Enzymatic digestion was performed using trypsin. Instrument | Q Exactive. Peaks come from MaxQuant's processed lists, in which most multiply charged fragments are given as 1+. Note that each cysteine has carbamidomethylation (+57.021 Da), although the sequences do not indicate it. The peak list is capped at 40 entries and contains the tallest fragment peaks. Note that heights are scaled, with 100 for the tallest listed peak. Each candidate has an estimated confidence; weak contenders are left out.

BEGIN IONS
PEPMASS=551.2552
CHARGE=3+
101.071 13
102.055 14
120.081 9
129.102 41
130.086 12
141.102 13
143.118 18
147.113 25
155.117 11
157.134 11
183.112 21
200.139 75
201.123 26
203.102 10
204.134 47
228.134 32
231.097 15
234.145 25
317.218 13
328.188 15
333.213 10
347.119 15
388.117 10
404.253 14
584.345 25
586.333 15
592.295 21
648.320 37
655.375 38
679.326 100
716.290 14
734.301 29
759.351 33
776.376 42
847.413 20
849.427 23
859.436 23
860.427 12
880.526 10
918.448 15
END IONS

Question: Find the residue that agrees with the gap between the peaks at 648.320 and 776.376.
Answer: The peaks are 128.056 apart, matching glutamine (Q) with residue mass 128.059.

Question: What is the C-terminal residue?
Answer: That is lysine (K).

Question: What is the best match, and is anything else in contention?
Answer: NLTEEM[Oxidation]AAQDESIGK
Confidence: very high

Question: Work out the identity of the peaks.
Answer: 147.113 y1; 204.134 y2; 317.218 y3; 404.253 y4; 648.320 y6; 776.376 y7; 847.413 y8; 918.448 y9; 228.134 b2; 734.301 b6; 129.102 y1-18; 130.086 y1-17; 759.351 y7-17; 716.290 b6-18; 200.139 a2; 183.112 SI-18 internal; 201.123 SI internal; 203.102 TE-28 internal; 231.097 TE internal; 101.071 immonium Q; 102.055 immonium E

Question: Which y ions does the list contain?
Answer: y1, y2, y3, y4, y6, y7, y8 and y9.

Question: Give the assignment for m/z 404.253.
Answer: At m/z 404.253 the ion is y4, which denotes the last 4 residues (SIGK), charge 1+.

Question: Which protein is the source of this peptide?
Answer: Myosin heavy chain, fast skeletal muscle (myhz1.3, B8A569), residues 979 to 993 (other genes whose proteins hold it: 2).

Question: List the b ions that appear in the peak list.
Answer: b2 and b6.